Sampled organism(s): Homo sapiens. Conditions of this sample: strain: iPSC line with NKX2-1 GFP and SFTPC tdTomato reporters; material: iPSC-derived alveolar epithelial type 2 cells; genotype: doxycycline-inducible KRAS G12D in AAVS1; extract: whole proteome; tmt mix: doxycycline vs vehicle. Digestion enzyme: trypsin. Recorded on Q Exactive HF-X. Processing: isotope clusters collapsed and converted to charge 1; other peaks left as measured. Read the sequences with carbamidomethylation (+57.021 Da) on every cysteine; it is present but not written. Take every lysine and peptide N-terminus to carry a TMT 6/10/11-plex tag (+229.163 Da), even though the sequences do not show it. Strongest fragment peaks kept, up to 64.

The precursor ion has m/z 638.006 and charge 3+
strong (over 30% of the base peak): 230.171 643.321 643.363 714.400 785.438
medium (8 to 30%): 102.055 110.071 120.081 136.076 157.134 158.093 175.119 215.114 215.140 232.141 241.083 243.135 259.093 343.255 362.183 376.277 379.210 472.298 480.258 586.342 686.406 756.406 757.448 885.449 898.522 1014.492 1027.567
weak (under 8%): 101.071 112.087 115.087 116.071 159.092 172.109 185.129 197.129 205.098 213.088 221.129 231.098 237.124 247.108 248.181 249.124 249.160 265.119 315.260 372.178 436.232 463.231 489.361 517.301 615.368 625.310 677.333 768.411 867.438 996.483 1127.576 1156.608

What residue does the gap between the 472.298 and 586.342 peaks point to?
The peaks are 114.044 apart, matching asparagine (N) with residue mass 114.043.

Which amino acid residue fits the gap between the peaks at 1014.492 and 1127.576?
That is a gap of 113.084, so it matches leucine or isoleucine (L/I) (residue mass 113.084).

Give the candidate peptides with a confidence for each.
IENGAAIEEIYTFGR
How sure: very high

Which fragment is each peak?
| m/z | ion |
|---|---|
| 175.119 | y1 |
| 232.141 | y2 |
| 379.210 | y3 |
| 480.258 | y4 |
| 643.321 | y5 |
| 756.406 | y6 |
| 885.449 | y7 |
| 1014.492 | y8 |
| 1127.576 | y9 |
| 343.255 | b1 |
| 472.298 | b2 |
| 586.342 | b3 |
| 643.363 | b4 |
| 714.400 | b5 |
| 785.438 | b6 |
| 898.522 | b7 |
| 1027.567 | b8 |
| 1156.608 | b9 |
| 158.093 | y1-NH3 |
| 215.114 | y2-NH3 |
| 362.183 | y3-NH3 |
| 463.231 | y4-NH3 |
| 625.310 | y5-H2O |
| 867.438 | y7-H2O |
| 996.483 | y8-H2O |
| 768.411 | b6-NH3 |
| 315.260 | a1 |
| 615.368 | a4 |
| 686.406 | a5 |
| 757.448 | a6 |
| 157.134 | internal AI-CO |
| 185.129 | internal AI |
| 205.098 | internal FG |
| 215.140 | internal IE-CO |
| 221.129 | internal TF-CO |
| 231.098 | internal EE-CO |
| 237.124 | internal YT-CO |
| 241.083 | internal EE-H2O |
| 243.135 | internal IE |
| 247.108 | internal YT-H2O |
| 249.124 | internal TF |
| 259.093 | internal EE |
| 265.119 | internal YT |
| 372.178 | internal IEE |
| 102.055 | immonium E |
| 112.087 | immonium R-NH3 |
| 120.081 | immonium F |
| 136.076 | immonium Y |
| 230.171 | intact tag |

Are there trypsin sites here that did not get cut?
Zero.